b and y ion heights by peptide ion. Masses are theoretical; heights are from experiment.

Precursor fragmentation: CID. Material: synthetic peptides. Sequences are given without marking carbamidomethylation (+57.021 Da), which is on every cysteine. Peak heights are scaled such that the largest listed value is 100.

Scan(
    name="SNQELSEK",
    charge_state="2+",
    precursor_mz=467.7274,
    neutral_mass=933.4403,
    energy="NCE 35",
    mz=np.array([147.113, 202.082, 276.155, 330.141, 363.187, 367.190, 424.211, 459.183, 476.271, 572.267, 605.314, 659.299, 733.373, 788.342]),
    intensity=np.array([3, 17, 5, 5, 39, 12, 10, 100, 16, 10, 28, 3, 55, 2]),
    annotation=["y1", "b2", "y2", "b3", "y3", "y6^2", "y7^2", "b4", "y4", "b5", "y5", "b6", "y6", "b7"]
)

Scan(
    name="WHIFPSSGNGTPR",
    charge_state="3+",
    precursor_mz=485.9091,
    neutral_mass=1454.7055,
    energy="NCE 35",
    mz=np.array([272.172, 292.653, 301.156, 324.146, 341.179, 344.672, 373.219, 384.695, 428.211, 430.241, 437.230, 456.722, 510.249, 513.743, 542.254, 544.284, 584.298, 592.778, 601.305, 688.337, 768.383, 855.415, 912.436]),
    intensity=np.array([44, 28, 12, 12, 20, 36, 28, 28, 56, 76, 68, 72, 16, 100, 24, 52, 80, 36, 24, 12, 36, 24, 16]),
    annotation=["y2", "b4^2", "y6^2", "b2", "b5^2", "y7^2", "y3", "b6^2", "b7^2", "y4", "b3", "b8^2", "y10^2", "b9^2", "b10^2", "y5", "b4", "b11^2", "y6", "y7", "b6", "b7", "b8"]
)

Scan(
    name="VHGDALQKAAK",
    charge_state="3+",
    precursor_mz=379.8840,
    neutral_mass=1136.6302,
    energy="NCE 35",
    mz=np.array([147.113, 209.145, 237.135, 273.174, 361.185, 365.235, 409.183, 417.282, 422.748, 451.259, 480.220, 496.270, 519.788, 545.341, 593.304]),
    intensity=np.array([3, 4, 25, 6, 4, 30, 10, 19, 3, 100, 4, 9, 17, 4, 13]),
    annotation=["y1", "y4^2", "b2", "y5^2", "b7^2", "y7^2", "b4", "y4", "y8^2", "y9^2", "b5", "b10^2", "y10^2", "y5", "b6"]
)

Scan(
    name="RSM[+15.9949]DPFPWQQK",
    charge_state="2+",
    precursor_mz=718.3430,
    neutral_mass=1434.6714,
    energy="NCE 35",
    mz=np.array([275.171, 424.192, 506.203, 581.261, 589.309, 645.290, 686.362, 750.324, 930.483, 1033.456, 1161.515, 1289.573]),
    intensity=np.array([1, 1, 47, 2, 1, 3, 100, 19, 56, 6, 7, 3]),
    annotation=["y2", "b7^2", "b4", "b9^2", "y4", "b10^2", "y5", "b6", "y7", "b8", "b9", "b10"]
)

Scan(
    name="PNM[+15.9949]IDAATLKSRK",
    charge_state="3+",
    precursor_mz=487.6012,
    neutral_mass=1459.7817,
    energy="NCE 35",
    mz=np.array([147.113, 212.103, 259.674, 303.214, 316.216, 359.138, 366.740, 390.246, 402.259, 437.777, 472.222, 495.291, 518.341, 536.279, 551.833, 579.795, 587.249, 625.350, 631.425, 657.845, 658.286, 682.372, 729.324, 732.473, 803.510, 830.371, 874.547, 943.455, 989.574]),
    intensity=np.array([1, 17, 4, 5, 8, 14, 13, 32, 7, 64, 12, 24, 28, 1, 50, 3, 29, 49, 12, 17, 25, 100, 7, 12, 4, 4, 3, 1, 1]),
    annotation=["y1", "b2", "y4^2", "y2", "y5^2", "b3", "y6^2", "y3", "y7^2", "y8^2", "b4", "y9^2", "y4", "b10^2", "y10^2", "b11^2", "b5", "y11^2", "y5", "b12^2", "b6", "y12^2", "b7", "y6", "y7", "b8", "y8", "b9", "y9"]
)

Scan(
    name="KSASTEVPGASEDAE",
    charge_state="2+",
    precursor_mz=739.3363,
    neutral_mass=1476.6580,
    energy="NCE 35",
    mz=np.array([550.199, 604.294, 621.236, 630.291, 665.810, 678.258, 703.362, 775.310, 800.415, 874.379, 928.473, 1015.505, 1144.548, 1259.575, 1330.612]),
    intensity=np.array([5, 7, 1, 5, 16, 2, 100, 98, 2, 9, 11, 3, 3, 2, 2]),
    annotation=["y5", "b6", "y6", "b13^2", "b14^2", "y7", "b7", "y8", "b8", "y9", "b10", "b11", "b12", "b13", "b14"]
)

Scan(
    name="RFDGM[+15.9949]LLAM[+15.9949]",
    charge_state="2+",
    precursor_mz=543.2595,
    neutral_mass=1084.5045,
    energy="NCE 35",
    mz=np.array([166.053, 237.090, 350.174, 368.676, 419.204, 425.218, 460.737, 463.258, 476.225, 623.261, 667.315, 736.345, 849.429, 920.466]),
    intensity=np.array([32, 56, 23, 2, 4, 9, 17, 8, 2, 9, 2, 34, 100, 96]),
    annotation=["y1", "y2", "y3", "b6^2", "b3", "b7^2", "b8^2", "y4", "b4", "b5", "y6", "b6", "b7", "b8"]
)

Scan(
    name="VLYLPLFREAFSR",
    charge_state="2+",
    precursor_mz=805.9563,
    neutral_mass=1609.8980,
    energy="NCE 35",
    mz=np.array([262.151, 376.223, 409.219, 456.738, 480.257, 489.307, 501.810, 561.806, 586.360, 601.850, 609.299, 618.348, 675.384, 699.880, 756.422, 765.400, 846.512, 912.469, 1002.614, 1025.553, 1122.605, 1131.656, 1202.693, 1235.690, 1349.762, 1398.753, 1436.794]),
    intensity=np.array([3, 74, 6, 6, 100, 6, 3, 35, 10, 6, 52, 45, 10, 52, 29, 16, 3, 10, 19, 3, 65, 77, 13, 3, 13, 3, 32]),
    annotation=["y2", "b3", "y3", "y7^2", "y4", "b4", "b8^2", "y9^2", "b5", "b10^2", "y5", "y10^2", "b11^2", "y11^2", "y12^2", "y6", "b7", "y7", "b8", "y8", "y9", "b9", "b10", "y10", "b11", "y11", "b12"]
)